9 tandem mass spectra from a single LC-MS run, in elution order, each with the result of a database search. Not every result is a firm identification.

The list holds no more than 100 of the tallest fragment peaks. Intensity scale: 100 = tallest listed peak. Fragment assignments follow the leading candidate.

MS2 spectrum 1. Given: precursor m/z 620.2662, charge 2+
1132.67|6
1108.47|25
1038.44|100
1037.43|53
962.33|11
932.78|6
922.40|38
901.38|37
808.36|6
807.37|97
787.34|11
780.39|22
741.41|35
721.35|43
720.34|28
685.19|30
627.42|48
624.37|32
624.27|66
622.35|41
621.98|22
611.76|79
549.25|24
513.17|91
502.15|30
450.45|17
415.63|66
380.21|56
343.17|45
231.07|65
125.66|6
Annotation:
  720.34 y6
  807.37 y7 +S
  922.40 y8 +D
  1037.43 y9 +D
  1108.47 y10 +A
  502.15 b5-H2O
Peptide matches:
1. MADDSSNWASR 90%
Molecular formula: C49H74N16O20S | Calculated mass: 1238.4986 Da

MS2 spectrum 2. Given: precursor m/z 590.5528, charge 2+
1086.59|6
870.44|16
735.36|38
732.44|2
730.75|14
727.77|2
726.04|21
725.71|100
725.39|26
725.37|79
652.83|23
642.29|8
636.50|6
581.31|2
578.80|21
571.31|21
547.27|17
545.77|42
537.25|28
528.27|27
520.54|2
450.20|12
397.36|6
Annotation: none made
Peptide matches: no confident match

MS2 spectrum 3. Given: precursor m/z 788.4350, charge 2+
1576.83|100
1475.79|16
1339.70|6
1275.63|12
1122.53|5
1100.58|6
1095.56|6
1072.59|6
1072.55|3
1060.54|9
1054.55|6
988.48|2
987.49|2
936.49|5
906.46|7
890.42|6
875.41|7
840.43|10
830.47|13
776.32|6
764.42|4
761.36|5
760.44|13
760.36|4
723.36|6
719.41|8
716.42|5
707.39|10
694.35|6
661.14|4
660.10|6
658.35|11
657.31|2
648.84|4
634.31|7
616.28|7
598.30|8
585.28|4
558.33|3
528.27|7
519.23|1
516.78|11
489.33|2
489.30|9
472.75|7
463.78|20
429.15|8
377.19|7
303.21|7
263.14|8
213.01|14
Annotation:
  303.21 y3 +GVK
  263.14 b2 +YV
  377.19 b3 +N
  634.31 b5 +KE
  1060.54 b9
  1054.55 y10-NH3
  648.84 y12-NH3²⁺
Peptide matches:
1. YVNKEIQNAVNGVK 40%
2. other 60%

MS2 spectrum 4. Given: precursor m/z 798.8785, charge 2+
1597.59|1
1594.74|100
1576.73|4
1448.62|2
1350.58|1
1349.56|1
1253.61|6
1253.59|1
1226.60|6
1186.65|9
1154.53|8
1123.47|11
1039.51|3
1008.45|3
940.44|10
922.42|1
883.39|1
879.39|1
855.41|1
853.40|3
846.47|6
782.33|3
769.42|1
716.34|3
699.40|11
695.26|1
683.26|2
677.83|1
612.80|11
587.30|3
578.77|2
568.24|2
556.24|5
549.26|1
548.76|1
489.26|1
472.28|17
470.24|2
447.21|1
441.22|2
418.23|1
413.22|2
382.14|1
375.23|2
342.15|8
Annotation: none made
Peptide matches: no reliable match

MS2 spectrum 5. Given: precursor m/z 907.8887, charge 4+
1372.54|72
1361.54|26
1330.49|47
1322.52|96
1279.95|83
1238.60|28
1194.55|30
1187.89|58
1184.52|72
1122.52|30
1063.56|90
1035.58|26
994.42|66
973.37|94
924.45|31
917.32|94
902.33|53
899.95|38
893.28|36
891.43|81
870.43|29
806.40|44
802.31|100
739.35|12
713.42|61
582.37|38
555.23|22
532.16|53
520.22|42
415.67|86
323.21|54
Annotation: none made
Peptide matches: none found

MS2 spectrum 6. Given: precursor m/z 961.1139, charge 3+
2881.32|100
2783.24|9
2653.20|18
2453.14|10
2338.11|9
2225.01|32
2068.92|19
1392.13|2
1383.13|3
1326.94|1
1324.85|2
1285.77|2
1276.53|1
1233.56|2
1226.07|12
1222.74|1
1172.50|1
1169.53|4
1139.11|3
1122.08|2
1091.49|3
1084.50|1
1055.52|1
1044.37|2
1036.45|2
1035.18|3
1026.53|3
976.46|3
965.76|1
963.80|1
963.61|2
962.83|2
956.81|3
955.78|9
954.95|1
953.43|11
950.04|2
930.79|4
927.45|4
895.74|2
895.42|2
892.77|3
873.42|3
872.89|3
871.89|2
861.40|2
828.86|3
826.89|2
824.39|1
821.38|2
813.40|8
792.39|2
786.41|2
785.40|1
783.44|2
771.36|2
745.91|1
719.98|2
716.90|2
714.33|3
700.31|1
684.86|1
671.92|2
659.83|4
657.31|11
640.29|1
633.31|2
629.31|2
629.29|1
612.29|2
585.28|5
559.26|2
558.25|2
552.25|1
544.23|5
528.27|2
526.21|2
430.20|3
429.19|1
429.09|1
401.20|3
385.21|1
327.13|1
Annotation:
  927.45 y8
  1055.52 y9 +K
  528.27 y9²⁺
  2225.01 y19
  2338.11 y20 +L
  2453.14 y21 +D
  429.19 b4
  544.23 b5 +D
  657.31 b6 +L
  771.36 b7 +N
  526.21 b5-H2O
  824.39 b8-H2O
  821.38 b15-H3PO4²⁺
  2068.92 b18-NH3
  1091.49 b19-H2O²⁺
  401.20 a4
  629.31 a6
  2881.32 p
Peptide matches:
1. AEIDDLNASMET[Phospho]IQKSKMNAEAHVR 25%
2. AEIDDLNASMETIQKS[Phospho]KMNAEAHVR 25%
3. AEIDDLNAS[Phospho]METIQKSKMNAEAHVR 20%
4. other 30%
Positional isomers that this scan does not fully resolve.

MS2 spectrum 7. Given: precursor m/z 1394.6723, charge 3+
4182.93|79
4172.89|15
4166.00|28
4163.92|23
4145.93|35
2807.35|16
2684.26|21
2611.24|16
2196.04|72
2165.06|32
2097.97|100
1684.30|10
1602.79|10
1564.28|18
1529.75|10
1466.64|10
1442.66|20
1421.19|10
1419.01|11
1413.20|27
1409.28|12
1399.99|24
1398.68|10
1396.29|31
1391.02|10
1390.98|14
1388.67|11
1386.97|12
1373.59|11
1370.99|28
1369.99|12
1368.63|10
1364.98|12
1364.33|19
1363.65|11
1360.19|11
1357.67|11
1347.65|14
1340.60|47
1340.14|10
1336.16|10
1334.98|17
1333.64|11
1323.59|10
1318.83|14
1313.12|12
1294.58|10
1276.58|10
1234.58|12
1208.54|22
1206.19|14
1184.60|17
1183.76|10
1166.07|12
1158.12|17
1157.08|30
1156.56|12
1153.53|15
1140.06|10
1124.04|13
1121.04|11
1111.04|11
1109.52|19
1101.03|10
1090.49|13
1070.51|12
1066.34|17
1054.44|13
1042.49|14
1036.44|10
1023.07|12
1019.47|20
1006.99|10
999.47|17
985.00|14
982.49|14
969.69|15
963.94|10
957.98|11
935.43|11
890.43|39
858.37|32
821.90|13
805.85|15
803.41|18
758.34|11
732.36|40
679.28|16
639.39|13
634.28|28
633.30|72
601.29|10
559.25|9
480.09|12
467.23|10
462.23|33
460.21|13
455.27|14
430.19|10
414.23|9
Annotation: none made
Peptide matches: no reliable match

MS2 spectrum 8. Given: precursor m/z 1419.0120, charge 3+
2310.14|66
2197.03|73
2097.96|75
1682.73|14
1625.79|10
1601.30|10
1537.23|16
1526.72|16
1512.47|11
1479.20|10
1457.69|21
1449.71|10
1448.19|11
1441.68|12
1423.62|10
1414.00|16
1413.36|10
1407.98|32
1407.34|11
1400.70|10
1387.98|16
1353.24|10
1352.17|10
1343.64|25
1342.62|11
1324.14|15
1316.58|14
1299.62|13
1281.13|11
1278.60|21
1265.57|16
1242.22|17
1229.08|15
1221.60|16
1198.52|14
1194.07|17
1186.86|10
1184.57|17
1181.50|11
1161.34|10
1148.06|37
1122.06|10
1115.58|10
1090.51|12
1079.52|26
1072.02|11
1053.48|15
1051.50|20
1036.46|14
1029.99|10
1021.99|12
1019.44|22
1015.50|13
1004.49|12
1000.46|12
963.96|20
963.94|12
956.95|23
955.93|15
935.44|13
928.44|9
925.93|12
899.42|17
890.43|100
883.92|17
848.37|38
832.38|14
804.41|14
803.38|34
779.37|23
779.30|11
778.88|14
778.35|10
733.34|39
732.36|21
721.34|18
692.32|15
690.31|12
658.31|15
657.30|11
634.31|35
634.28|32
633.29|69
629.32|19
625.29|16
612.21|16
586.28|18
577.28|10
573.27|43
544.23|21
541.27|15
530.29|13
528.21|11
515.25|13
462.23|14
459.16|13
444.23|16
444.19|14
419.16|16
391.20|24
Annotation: none made
Peptide matches: unassigned

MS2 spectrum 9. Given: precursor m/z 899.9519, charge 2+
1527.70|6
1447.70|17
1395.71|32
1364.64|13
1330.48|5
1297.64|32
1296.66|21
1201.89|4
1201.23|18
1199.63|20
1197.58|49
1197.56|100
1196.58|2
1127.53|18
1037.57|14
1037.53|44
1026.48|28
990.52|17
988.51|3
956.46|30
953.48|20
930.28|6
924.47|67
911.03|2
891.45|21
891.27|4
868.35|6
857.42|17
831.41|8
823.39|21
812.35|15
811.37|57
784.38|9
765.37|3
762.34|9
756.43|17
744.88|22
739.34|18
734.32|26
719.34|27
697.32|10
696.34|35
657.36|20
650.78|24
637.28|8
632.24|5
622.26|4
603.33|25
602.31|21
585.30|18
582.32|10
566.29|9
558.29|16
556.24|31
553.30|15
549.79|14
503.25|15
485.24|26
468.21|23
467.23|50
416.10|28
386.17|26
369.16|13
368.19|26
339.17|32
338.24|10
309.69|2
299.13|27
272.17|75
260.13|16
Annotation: none made
Peptide matches: unassigned
Part of the spectrum fits: SGTASVVC[Carbamidomethyl]LLNNFYPR (2+, m/z 899.45): y2 272.17, b6 503.25, b7 602.31, y5 696.34, b8 762.34, b10 988.51

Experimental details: The peptides come from proteins digested with trypsin. Mass spectrometer: Q Exactive.